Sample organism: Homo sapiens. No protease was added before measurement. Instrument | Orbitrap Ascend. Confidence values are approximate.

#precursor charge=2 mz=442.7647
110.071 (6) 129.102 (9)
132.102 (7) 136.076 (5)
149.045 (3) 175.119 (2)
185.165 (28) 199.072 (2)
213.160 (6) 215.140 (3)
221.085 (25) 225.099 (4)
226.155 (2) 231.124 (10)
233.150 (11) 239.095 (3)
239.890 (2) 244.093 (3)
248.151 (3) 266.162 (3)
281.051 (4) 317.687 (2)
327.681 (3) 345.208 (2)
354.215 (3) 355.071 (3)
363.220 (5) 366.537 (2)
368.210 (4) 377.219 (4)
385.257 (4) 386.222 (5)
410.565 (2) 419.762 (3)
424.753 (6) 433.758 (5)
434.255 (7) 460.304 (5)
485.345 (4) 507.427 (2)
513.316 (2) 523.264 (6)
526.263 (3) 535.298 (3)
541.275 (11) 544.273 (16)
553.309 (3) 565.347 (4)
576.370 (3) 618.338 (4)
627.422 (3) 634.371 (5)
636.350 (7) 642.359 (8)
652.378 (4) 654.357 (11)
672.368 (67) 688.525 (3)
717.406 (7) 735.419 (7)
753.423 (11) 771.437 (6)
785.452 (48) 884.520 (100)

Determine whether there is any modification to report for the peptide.
Negative.

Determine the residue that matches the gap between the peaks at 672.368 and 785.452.
Gap of 113.084 observed, consistent with residue mass 113.084 for leucine or isoleucine (L/I).

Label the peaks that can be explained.
132.10: y1 +L
233.15: y2 +T
544.27: y5 +HSS
672.37: y6 +K
785.45: y7 +L
213.16: b2 +VL
565.35: b5 +KHS
652.38: b6 +S
753.42: b7 +T
377.22: b7++
215.14: y2-H2O
526.26: y5-H2O
654.36: y6-H2O
327.68: y6-H2O++
460.30: b4-H2O
634.37: b6-H2O
317.69: b6-H2O++
735.42: b7-H2O
368.21: b7-H2O++
185.17: a2
433.76: prec-H2O++
434.26: prec-NH3++
884.52: prec
225.10: int. HS
266.16: int. KH
110.07: imm H

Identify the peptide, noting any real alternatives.
VLKHSSTL
Confidence in the match: 99%

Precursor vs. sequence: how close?
Error +2.4 ppm vs. calculated m/z 442.7636.

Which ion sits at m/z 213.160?
At m/z 213.160: b2, corresponding to the first 2 residues (VL), charge 1+.

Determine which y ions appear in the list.
y1, y2, y5, y6 and y7.